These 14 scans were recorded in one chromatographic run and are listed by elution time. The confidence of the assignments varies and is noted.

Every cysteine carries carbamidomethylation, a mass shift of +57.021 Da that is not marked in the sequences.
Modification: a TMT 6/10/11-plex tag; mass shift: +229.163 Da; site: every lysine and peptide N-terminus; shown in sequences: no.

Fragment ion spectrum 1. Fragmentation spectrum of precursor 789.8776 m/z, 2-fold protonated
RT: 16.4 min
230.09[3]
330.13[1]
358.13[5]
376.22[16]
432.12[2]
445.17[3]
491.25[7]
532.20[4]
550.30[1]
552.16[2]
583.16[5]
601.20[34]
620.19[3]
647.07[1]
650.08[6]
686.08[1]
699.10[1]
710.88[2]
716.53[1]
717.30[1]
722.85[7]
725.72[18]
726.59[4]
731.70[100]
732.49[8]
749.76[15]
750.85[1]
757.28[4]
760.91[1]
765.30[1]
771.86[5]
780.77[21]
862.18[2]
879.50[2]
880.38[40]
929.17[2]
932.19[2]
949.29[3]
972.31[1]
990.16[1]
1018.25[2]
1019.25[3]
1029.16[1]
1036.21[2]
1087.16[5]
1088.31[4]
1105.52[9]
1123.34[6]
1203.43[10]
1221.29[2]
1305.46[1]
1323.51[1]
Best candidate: QSSS(ph)PYEDK 0.98
Assignments: a(1)+ at 330.13, b(1)+ at 358.13, y(1)+ at 376.22, b(2)+ at 445.17, y(2)+ at 491.25, b(3)+ at 532.20, b(4)-H3PO4+ at 601.20, y(3)+ at 620.19, y(4)-H2O+ at 765.30, precursor-H2O++ at 780.77, y(5)+ at 880.38, y(6)-H3PO4+ at 949.29, b(8)-H3PO4+ at 1105.52, y(8)-H3PO4+ at 1123.34, b(8)+ at 1203.43

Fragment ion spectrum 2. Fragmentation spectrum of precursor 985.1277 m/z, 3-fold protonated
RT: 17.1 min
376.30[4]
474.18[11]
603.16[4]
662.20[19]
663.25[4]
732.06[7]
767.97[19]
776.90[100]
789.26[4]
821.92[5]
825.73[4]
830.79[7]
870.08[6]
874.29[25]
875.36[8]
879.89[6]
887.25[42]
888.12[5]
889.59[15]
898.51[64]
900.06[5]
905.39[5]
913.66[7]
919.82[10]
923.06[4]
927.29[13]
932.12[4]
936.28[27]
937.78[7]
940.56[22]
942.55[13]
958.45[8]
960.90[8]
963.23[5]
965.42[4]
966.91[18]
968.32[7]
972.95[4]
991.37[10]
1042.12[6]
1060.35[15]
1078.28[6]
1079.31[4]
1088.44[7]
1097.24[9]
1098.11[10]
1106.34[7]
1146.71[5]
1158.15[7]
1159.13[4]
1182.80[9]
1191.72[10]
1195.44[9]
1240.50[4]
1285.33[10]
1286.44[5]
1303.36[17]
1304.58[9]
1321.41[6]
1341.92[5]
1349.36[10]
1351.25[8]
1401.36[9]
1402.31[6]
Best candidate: EDEEGS(ph)SDGADKPSHPDASQK 0.70; else EDEEGSS(ph)DGADKPSHPDASQK 0.30
Assignments under the best match: b(2)+ at 474.18, b(3)+ at 603.16, y(4)+ at 662.20, y(4)+ M+1 at 663.25, b(4)+ at 732.06, y(10)-H2O++ at 767.97, y(10)++ at 776.90, b(5)+ at 789.26, b(12)-H3PO4++ at 830.79, y(6)+ at 874.29, y(6)+ M+1 at 875.36, y(13)++ at 898.51, b(13)-NH3++ or b(13)-H2O++ at 919.82, b(14)-H3PO4++ at 923.06, b(15)-H3PO4++ at 991.37, b(8)-H3PO4+ at 1060.35, b(17)-H3PO4++ at 1097.24, b(8)+ at 1158.15, b(8)+ M+1 at 1159.13, y(19)-H3PO4++ at 1191.72, y(9)+ at 1195.44, b(11)-H3PO4+ at 1303.36, b(11)+ at 1401.36, b(11)+ M+1 at 1402.31

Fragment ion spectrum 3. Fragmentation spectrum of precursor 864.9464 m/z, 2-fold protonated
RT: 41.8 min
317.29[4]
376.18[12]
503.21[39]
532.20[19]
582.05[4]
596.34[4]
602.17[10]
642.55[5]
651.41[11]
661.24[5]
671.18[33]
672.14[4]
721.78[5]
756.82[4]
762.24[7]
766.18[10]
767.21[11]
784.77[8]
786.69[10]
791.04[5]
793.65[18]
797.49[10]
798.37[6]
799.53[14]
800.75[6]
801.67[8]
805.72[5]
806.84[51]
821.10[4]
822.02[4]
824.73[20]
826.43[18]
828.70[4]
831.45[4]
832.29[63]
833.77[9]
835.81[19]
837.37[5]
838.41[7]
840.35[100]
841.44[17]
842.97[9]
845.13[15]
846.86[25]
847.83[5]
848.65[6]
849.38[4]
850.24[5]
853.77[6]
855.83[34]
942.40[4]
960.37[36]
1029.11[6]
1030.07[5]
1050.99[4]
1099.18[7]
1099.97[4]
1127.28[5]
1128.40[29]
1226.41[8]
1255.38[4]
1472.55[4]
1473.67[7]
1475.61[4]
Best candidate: SADVS(ph)PTTEGVK 0.98
Assignments: y(1)+ at 376.18, b(3)+ at 503.21, y(3)+ at 532.20, b(4)+ at 602.17, y(4)+ at 661.24, b(5)-H3PO4+ at 671.18, b(5)-H3PO4+ M+1 at 672.14, y(5)+ at 762.24, precursor-H2O++ at 855.83, y(7)-H2O+ at 942.40, y(7)+ at 960.37, y(8)+ at 1127.28, y(9)-H3PO4+ at 1128.40, b(11)-H3PO4+ at 1255.38

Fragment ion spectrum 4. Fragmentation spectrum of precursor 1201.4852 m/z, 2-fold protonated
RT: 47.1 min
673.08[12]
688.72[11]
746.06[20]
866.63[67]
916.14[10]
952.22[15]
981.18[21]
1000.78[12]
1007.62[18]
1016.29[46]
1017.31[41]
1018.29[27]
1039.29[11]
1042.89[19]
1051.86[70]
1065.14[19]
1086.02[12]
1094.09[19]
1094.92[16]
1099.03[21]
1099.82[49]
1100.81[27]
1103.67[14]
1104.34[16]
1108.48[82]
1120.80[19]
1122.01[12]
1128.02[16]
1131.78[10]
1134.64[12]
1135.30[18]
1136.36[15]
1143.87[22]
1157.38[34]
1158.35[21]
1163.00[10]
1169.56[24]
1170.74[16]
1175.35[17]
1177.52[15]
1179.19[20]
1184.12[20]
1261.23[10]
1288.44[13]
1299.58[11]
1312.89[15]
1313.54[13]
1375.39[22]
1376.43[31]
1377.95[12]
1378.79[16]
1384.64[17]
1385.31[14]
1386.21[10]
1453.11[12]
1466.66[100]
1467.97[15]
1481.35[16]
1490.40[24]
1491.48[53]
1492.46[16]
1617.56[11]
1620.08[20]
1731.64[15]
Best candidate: REEEEDNEDDGS(ph)DLGEALA 0.95
Assignments: b(13)-H3PO4++ at 866.63, b(16)-H3PO4++ at 1016.29, b(17)-H3PO4++ at 1051.86, b(9)+ at 1375.39, y(13)+ at 1385.31, y(13)+ M+1 at 1386.21, b(10)+ at 1490.40, b(13)-H3PO4+ at 1731.64

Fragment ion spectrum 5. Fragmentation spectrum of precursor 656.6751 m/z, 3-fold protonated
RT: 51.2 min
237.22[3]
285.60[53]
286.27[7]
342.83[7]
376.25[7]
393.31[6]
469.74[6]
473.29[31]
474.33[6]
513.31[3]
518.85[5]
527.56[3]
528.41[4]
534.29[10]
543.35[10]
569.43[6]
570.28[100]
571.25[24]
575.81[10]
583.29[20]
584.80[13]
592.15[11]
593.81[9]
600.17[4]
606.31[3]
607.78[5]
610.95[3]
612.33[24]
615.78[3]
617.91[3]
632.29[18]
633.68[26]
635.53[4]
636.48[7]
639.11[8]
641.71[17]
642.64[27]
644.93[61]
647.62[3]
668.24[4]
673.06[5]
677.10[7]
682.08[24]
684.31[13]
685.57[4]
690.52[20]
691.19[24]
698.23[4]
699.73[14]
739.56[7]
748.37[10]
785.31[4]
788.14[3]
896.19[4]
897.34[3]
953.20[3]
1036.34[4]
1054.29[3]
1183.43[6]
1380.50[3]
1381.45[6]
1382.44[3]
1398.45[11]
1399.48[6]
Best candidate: TLSS(ph)PTGTETNPPK 0.55; else TLS(ph)SPTGTETNPPK 0.30; else T(ph)LSSPTGTETNPPK 0.10
Assignments under the best match: y(2)++ at 237.22, y(3)++ at 285.60, y(4)++ at 342.83, y(1)+ at 376.25, y(5)++ at 393.31, y(2)+ at 473.29, y(2)+ M+1 at 474.33, b(3)-H2O+ at 513.31, b(8)-H2O++ at 518.85, b(9)-H3PO4++ at 543.35, y(3)+ at 570.28, y(3)+ M+1 at 571.25, b(9)-H2O++ at 583.29, b(9)++ at 592.15, b(10)-H3PO4++ at 593.81, b(4)-H3PO4+ at 600.17, b(10)-H2O++ at 633.68, b(10)++ at 642.64, y(4)+ at 684.31, b(11)-H2O++ or b(11)-NH3++ at 691.19, b(4)+ at 698.23, b(11)++ or b(12)-H3PO4++ at 699.73, b(12)++ at 748.37, y(5)+ at 785.31, b(7)+ at 953.20, b(8)+ at 1054.29, b(9)+ at 1183.43, b(11)-H2O+ at 1380.50, b(11)+ at 1398.45, b(11)+ M+1 at 1399.48

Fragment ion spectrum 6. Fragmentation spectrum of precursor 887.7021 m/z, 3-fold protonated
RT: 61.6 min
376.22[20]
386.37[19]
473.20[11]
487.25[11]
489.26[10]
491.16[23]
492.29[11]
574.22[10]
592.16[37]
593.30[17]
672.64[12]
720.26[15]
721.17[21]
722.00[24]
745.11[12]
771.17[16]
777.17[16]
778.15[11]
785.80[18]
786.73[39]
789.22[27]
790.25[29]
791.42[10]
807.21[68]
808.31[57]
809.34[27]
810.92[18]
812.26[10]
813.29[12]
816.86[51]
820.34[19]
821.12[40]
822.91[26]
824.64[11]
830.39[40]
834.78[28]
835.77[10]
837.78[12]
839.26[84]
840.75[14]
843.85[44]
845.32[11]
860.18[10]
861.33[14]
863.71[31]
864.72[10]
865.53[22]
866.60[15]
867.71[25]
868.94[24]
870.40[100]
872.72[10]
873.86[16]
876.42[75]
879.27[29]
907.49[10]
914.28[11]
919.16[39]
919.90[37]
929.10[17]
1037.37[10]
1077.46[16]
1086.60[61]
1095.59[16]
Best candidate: MLAES(ph)DDS(ph)GDEESVSQTDK 0.55; else MLAESDDS(ph)GDEES(ph)VSQTDK 0.20; else MLAESDDSGDEES(ph)VS(ph)QTDK 0.05
Assignments under the best match: y(1)+ at 376.22, y(2)-H2O+ at 473.20, y(2)+ at 491.16, y(3)-H2O+ at 574.22, y(3)+ at 592.16, y(3)+ M+1 at 593.30, y(4)+ at 720.26, b(11)-H3PO4++ at 721.17, b(12)-H3PO4++ at 785.80, y(5)-NH3+ at 790.25, y(5)-NH3+ M+1 at 791.42, y(5)+ at 807.21, b(12)++ at 834.78

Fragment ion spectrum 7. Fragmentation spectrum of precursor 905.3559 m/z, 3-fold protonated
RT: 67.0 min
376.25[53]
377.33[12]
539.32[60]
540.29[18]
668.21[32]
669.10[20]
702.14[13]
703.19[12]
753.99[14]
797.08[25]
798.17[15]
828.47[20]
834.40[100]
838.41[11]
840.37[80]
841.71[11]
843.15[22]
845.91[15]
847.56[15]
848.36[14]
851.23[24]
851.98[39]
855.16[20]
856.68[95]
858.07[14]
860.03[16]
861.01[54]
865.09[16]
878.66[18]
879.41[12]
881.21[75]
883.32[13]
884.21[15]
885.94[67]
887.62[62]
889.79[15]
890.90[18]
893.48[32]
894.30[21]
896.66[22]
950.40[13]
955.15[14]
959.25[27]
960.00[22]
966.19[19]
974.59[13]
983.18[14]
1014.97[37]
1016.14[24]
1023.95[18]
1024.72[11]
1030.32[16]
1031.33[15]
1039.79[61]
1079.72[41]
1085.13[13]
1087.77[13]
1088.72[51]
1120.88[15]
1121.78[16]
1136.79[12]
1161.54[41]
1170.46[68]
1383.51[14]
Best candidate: GDNWYS(ph)EDEDT(ph)DTEEYK 0.60; else GDNWY(ph)SEDEDT(ph)DTEEYK 0.20; else GDNWYS(ph)EDEDTDT(ph)EEYK 0.10
Assignments under the best match: y(1)+ at 376.25, y(1)+ M+1 at 377.33, y(2)+ at 539.32, y(2)+ M+1 at 540.29, y(3)+ at 668.21, b(4)+ at 702.14, y(11)++ at 841.71, b(11)++ at 851.23, b(12)-H3PO4++ at 860.03, b(13)-H2O++ at 950.40, b(13)++ at 959.25, b(14)-H2O++ at 1014.97, b(14)++ at 1023.95, b(15)-H3PO4++ at 1039.79, b(15)++ at 1088.72, b(16)-H3PO4++ at 1120.88, b(7)+ at 1161.54

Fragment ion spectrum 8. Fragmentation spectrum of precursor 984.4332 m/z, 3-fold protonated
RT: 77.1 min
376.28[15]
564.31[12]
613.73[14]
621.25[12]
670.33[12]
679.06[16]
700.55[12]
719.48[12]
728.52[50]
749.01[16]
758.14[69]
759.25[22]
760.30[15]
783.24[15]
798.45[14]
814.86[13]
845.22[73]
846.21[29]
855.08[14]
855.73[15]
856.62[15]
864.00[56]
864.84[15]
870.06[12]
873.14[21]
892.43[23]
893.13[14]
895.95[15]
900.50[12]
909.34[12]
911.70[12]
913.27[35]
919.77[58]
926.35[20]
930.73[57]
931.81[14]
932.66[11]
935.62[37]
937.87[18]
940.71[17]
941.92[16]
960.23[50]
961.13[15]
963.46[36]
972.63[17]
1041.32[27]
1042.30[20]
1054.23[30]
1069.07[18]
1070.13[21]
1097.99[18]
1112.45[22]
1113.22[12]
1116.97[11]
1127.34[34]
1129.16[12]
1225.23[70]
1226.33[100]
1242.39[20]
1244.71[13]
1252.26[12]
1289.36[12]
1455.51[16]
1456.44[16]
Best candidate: EEQAASPVAEDVGDVGVS(ph)S(ph)DDEK 0.99
Assignments: y(8)-H3PO4++ at 564.31, b(12)++ at 728.52, b(5)+ at 758.14, b(5)+ M+1 at 759.25, y(12)++ at 798.45, b(6)+ at 845.22, b(6)+ M+1 at 846.21, y(13)++ at 855.73, b(15)++ at 864.00, b(16)++ at 892.43, b(8)+ at 1041.32, b(8)+ M+1 at 1042.30, y(17)++ at 1054.23, y(6)+ at 1069.07, b(9)+ at 1112.45, y(8)-H3PO4+ at 1127.34, y(8)+ at 1225.23, y(9)-H3PO4+ at 1226.33, b(12)+ at 1455.51, b(12)+ M+1 at 1456.44

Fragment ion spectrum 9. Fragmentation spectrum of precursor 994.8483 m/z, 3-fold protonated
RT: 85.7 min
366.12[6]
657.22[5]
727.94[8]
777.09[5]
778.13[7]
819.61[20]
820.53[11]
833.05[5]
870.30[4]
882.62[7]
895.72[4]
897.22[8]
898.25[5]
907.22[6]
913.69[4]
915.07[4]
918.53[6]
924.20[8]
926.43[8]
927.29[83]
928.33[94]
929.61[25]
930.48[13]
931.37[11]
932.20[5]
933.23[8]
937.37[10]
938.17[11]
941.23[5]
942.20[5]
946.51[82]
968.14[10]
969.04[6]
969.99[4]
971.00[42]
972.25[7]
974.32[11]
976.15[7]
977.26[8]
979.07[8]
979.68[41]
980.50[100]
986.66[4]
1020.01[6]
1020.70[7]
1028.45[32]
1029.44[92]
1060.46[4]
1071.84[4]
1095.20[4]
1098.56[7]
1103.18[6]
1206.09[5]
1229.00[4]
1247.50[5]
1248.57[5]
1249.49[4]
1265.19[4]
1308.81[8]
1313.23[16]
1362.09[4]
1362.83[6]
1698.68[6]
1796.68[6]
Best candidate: QAQVVGDPPGS(ph)PSPVQRPTTLALDSR 0.45; else QAQVVGDPPGSPSPVQRPTTLALDS(ph)R 0.20; else QAQVVGDPPGSPS(ph)PVQRPTTLALDSR 0.15
Assignments under the best match: y(15)++ at 819.61, y(17)-H3PO4++ at 882.62, b(16)-H2O++ at 918.53, b(16)++ or b(7)+ at 927.29, y(18)-H2O++ at 971.00, y(19)-H3PO4++ or y(18)++ at 979.68, y(19)++ at 1028.45, y(24)-H3PO4++ at 1229.00, y(25)++ at 1313.23

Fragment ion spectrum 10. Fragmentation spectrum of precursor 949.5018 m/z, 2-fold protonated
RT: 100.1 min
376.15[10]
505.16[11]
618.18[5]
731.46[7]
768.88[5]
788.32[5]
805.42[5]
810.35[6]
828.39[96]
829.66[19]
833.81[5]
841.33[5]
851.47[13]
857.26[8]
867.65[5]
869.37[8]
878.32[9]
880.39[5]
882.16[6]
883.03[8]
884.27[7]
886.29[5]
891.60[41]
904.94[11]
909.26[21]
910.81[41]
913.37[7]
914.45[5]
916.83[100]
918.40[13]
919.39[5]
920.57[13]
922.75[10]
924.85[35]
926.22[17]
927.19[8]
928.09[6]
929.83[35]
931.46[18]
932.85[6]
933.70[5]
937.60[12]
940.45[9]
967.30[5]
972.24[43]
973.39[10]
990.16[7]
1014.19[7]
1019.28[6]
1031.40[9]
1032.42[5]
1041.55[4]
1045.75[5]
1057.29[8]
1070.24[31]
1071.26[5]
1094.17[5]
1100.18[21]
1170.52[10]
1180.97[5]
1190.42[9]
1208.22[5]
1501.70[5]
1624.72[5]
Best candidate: S(ph)TTELNDPLIEK 0.75; else STT(ph)ELNDPLIEK 0.10; else ST(ph)TELNDPLIEK 0.10
Assignments under the best match: y(1)+ at 376.15, y(2)+ at 505.16, y(3)+ at 618.18, y(4)+ at 731.46, y(5)-H2O+ at 810.35, y(5)+ at 828.39, b(5)+ at 841.33, b(6)-H3PO4+ at 857.26, precursor-H2O++ at 940.45, b(7)-H3PO4+ at 972.24, b(7)-H3PO4+ M+1 at 973.39, b(7)+ at 1070.24, b(7)+ M+1 at 1071.26, y(8)+ at 1170.52, y(11)+ at 1501.70

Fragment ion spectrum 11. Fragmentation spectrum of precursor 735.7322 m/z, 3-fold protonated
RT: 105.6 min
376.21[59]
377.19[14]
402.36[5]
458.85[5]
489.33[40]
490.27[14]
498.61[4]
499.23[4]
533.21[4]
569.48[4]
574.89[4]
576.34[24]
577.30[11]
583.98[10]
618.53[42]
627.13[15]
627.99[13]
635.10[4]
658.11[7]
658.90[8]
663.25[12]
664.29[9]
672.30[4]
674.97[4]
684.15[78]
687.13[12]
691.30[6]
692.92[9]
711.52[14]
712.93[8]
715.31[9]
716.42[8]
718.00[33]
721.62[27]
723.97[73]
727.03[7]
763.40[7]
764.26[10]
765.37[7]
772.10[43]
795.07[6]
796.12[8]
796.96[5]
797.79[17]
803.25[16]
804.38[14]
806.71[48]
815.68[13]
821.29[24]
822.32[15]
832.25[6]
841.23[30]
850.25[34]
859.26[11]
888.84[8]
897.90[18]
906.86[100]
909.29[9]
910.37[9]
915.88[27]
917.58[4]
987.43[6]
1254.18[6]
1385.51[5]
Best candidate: TGSLQLSSTS(ph)IGTSSLK 0.25; else TGSLQLS(ph)STSIGTSSLK 0.25; else TGSLQLSS(ph)TSIGTSSLK 0.20; else TGSLQLSST(ph)SIGTSSLK 0.15
Assignments under the best match: y(1)+ at 376.21, y(1)+ M+1 at 377.19, y(2)+ at 489.33, y(2)+ M+1 at 490.27, y(3)+ at 576.34, y(3)+ M+1 at 577.30, y(4)+ at 663.25, b(12)-H3PO4++ at 672.30, b(11)-H2O++ at 684.15, b(11)++ at 692.92, b(12)++ at 721.62, y(5)+ at 764.26, b(13)++ at 772.10, b(14)-H2O++ at 806.71, b(14)++ at 815.68, y(6)+ at 821.29, y(6)+ M+1 at 822.32, b(15)-H2O++ at 850.25, b(15)++ at 859.26, y(15)++ at 909.29, b(16)++ at 915.88, y(7)-NH3+ at 917.58

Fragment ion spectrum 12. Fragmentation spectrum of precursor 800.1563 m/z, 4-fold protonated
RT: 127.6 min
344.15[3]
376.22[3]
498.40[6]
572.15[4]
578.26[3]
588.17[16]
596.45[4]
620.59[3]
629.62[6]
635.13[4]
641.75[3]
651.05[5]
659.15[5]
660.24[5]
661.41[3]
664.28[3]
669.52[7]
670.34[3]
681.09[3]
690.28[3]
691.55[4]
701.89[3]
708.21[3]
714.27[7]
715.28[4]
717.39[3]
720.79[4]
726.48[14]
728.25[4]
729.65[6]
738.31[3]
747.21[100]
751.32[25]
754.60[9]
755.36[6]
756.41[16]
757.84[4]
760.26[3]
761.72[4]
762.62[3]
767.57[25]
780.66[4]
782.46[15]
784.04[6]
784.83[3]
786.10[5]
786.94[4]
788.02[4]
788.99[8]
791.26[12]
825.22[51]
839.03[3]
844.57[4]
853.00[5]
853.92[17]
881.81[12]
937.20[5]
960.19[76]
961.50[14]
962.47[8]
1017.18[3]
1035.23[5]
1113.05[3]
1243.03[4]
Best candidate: DSASPSTSS(ph)FCLGVPVATSSHVPIQK 0.30; else DSAS(ph)PSTSSFCLGVPVATSSHVPIQK 0.30; else DSASPSTS(ph)SFCLGVPVATSSHVPIQK 0.10; else DS(ph)ASPSTSSFCLGVPVATSSHVPIQK 0.05
Assignments under the best match: y(1)+ at 376.22, y(15)+++ at 588.17, b(12)-H3PO4++ at 726.48, y(12)++ at 747.21, b(13)-H3PO4++ at 754.60, b(6)-H2O+ at 756.41, y(14)++ at 825.22, b(15)-H3PO4++ at 853.00, y(15)++ at 881.81, y(16)++ at 961.50, y(17)++ at 1035.23

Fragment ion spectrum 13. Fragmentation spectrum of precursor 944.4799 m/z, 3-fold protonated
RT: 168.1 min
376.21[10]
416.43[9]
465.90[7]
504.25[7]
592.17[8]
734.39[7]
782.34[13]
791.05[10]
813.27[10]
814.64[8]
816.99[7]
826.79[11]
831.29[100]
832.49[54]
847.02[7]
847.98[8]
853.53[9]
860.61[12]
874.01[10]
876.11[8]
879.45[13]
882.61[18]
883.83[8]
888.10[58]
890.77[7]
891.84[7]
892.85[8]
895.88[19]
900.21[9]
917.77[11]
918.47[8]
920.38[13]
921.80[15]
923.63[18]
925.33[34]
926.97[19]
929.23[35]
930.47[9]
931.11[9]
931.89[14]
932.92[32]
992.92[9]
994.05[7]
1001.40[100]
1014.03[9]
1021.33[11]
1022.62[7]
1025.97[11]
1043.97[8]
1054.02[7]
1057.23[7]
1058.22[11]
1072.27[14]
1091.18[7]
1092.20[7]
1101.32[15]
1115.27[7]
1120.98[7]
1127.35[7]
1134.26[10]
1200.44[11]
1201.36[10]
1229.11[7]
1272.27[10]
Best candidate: VYEGS(ph)ILEADCDILIPAASEK 0.85
Assignments: y(1)+ at 376.21, y(6)++ at 416.43, y(3)+ at 592.17, y(5)+ at 734.39, b(12)-H3PO4++ at 782.34, y(6)+ or b(12)++ at 831.29, b(6)-H3PO4+ at 860.61, b(13)++ at 888.10, b(15)++ at 1001.40, y(18)-H3PO4++ at 1057.23, b(19)-H3PO4++ at 1115.27, b(8)+ at 1200.44, b(8)+ M+1 at 1201.36

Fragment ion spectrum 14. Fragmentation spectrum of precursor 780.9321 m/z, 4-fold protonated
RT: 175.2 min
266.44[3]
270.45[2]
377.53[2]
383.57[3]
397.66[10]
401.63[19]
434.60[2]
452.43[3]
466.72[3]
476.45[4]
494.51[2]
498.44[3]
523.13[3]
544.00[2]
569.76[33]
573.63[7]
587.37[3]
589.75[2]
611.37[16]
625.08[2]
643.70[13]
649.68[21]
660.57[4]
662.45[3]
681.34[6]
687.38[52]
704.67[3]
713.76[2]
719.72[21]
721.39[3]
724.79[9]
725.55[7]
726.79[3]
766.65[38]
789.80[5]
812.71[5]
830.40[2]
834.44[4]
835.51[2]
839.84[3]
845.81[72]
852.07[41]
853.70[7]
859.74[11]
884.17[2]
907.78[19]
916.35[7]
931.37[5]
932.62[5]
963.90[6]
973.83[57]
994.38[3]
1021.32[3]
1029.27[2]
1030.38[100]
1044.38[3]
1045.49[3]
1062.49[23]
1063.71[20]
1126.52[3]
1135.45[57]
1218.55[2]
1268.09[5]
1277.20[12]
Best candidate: KPS(ph)PTQAAETPALDLPLPSVPAPATL 0.85; else KPSPT(ph)QAAETPALDLPLPSVPAPATL 0.10
Assignments under the best match: b(3)-H3PO4++ at 377.53, y(4)+ at 401.63, b(5)-H3PO4++ at 476.45, y(6)+ at 569.76, b(1)+ at 587.37, b(8)-H3PO4++ at 611.37, b(7)++ at 625.08, b(8)++ at 660.57, b(9)++ or b(17)-H3PO4+++ at 724.79, b(12)++ at 859.74, b(13)++ at 916.35, b(14)++ at 973.83, b(15)++ at 1030.38, y(11)+ at 1062.49, b(17)++ at 1135.45

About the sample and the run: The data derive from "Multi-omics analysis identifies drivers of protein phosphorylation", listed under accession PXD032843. The biological source of the sample is Mus musculus. Sample details: strain: Collaborative Cross strains (mixed in multiplex); material: liver; treatment: fasted 6 hours; extract: Fe-NTA phosphopeptide enrichment; multiplexed samples: male and female mice of 58 Collaborative Cross strains plus pooled reference. Digested with trypsin. Precursor fragmentation: CID. Fragment tolerance: 0.5 m/z.